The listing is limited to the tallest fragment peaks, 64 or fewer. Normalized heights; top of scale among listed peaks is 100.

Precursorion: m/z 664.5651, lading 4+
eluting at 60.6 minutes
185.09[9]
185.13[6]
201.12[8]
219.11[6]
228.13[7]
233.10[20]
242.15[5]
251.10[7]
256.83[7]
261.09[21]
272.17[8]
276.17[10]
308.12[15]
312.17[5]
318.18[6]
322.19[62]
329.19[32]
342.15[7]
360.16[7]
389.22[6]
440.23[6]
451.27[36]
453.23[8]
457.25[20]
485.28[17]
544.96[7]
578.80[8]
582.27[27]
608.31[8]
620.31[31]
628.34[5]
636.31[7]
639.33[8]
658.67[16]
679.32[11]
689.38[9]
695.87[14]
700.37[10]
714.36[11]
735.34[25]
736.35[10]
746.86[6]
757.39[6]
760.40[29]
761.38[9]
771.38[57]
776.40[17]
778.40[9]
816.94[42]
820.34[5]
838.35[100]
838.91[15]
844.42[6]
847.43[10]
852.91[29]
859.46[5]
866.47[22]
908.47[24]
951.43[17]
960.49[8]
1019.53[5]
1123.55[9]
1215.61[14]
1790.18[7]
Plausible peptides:
1) LAHMEPVVAAHVGDNYLCDYQGPR (99%)
Mods: none
Calculated mass: 2654.2370 Da
Error: -2.1 ppm
Share of listed intensity explained: 54%
Backbone bonds with an ion: 18 of 23
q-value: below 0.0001
Protein match: Haloacid dehalogenase-like hydrolase domain-containing protein 3 (HDHD3, Q9BSH5)
Taxon: Homo sapiens
Measured neutral mass: 2654.231 Da
Marked peaks: 185.13: b2, 233.10: internal-ME-CO, 242.15: internal-VAA, 261.09: internal-ME, 272.17: y2, 312.17: y3-NH3, 322.19: b3, 329.19: y3, 440.23: y4-NH3, 453.23: b4, 457.25: y4, 578.80: b11++, 582.27: b5, 620.31: y5, 628.34: b12++, 679.32: b6, 714.36: b14++, 735.34: y6, 771.38: b15++, 778.40: b7, 820.34: y7-H2O, 838.35: y7, 852.91: b16++, 951.43: y8, 1019.53: b10

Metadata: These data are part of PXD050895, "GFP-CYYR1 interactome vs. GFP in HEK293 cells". Sample species: Homo sapiens. Sample details: strain: HEK293; material: cell lysate; extract: GFP-Trap affinity pull-down. Proteolysis: trypsin. Setup: Q Exactive HF-X, HCD.